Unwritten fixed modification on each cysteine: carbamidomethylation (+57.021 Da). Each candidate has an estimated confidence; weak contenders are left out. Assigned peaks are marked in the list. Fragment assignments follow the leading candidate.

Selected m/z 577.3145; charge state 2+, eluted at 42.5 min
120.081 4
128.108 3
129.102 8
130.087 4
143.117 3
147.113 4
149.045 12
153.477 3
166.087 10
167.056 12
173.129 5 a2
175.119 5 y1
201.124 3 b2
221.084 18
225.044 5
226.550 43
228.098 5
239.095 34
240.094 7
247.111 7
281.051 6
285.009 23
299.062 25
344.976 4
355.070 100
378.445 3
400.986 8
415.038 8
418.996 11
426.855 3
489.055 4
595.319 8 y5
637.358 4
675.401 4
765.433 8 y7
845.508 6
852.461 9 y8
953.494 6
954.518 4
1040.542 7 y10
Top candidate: LSTSGLSYVAR (confidence 90%)
Modified residues: none
Mass error: +0.5 ppm
Explained intensity: 10%
Cleavages seen: 6 of 10
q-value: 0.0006
Measured neutral mass: 1152.614 Da

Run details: Source species: Fomitopsis pinicola. Enzyme: trypsin. The measurements were made on Orbitrap Exploris 480.